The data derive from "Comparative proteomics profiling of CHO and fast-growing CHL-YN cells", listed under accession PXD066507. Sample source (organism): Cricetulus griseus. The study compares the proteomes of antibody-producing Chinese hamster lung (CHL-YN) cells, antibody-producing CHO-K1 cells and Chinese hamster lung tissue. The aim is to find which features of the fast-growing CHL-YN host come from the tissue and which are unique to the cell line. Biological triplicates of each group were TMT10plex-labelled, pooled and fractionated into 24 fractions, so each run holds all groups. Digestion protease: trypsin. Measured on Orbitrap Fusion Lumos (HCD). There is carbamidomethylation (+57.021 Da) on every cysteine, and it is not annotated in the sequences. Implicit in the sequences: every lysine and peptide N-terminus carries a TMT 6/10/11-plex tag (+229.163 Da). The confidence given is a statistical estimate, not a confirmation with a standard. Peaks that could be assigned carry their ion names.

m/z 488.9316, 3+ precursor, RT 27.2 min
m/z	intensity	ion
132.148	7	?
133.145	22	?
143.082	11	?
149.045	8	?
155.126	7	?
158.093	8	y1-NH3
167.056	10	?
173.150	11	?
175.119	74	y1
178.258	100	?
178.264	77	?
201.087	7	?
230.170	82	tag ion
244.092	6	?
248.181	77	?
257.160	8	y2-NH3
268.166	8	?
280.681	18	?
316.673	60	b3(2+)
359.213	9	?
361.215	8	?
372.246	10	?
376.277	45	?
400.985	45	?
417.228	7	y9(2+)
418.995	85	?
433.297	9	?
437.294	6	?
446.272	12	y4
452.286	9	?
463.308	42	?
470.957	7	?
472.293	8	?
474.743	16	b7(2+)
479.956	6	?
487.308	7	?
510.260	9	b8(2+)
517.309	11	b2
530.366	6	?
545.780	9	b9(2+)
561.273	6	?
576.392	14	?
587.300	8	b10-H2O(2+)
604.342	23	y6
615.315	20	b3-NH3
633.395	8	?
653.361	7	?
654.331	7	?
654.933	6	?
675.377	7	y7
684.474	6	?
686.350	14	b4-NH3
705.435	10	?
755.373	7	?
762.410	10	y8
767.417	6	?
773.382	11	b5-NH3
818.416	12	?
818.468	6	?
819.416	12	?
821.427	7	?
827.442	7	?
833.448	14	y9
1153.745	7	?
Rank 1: RMDASASAATVR - 99%
PTMs: only the fixed ones; Chemical formula: C56[13C]4H106N19[15N]O20S; Calculated monoisotopic mass: 1463.7718 Da; Share of listed intensity explained: 33%; Backbone bonds with an ion: 9 of 11